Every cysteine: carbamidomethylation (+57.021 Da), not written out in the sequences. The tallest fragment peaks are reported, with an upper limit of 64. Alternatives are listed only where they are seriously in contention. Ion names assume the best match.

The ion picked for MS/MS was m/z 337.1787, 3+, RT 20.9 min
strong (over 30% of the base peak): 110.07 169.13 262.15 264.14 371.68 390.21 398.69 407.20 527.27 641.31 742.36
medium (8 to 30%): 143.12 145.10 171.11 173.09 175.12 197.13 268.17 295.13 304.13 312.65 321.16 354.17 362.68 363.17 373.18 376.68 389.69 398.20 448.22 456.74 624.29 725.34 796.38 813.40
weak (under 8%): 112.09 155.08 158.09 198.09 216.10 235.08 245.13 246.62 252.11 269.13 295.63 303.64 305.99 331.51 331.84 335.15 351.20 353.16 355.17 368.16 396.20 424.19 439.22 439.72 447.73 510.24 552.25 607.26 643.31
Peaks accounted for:
175.12  y1
262.15  y2
390.21  y3
527.27  y4
264.14  y4^2
641.31  y5
321.16  y5^2
742.36  y6
371.68  y6^2
813.40  y7
407.20  y7^2
456.74  y8^2
197.13  b2
268.17  b3
158.09  y1-NH3
245.13  y2-NH3
373.18  y3-NH3
510.24  y4-NH3
624.29  y5-NH3
312.65  y5-NH3^2
725.34  y6-NH3
362.68  y6-H2O^2
363.17  y6-NH3^2
796.38  y7-NH3
398.20  y7-H2O^2
398.69  y7-NH3^2
447.73  y8-H2O^2
448.22  y8-NH3^2
351.20  b4-H2O
169.13  a2
331.51  precursor-NH3^3
143.12  internal-VA-CO
145.10  internal-AT-CO
155.08  internal-AT-H2O
171.11  internal-VA
173.09  internal-AT
198.09  internal-TN-H2O
216.10  internal-TN
252.11  internal-NH
335.15  internal-TNH-H2O
353.16  internal-TNH
424.19  internal-ATNH
110.07  H immonium
112.09  R-NH3 immonium
Matches:
1. PVATNHQSR 99%
Monoisotopic mass: 1008.5101 Da | Cleavages seen: 8 of 8 | Protein match: Sialic acid-binding Ig-like lectin 10 (SIGLEC10, Q96LC7) | Location: 72-80 | Protein's organism: Homo sapiens | Neutral mass: 1008.514 Da

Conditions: Sample source (organism): Homo sapiens. The spectra were recorded with HCD fragmentation.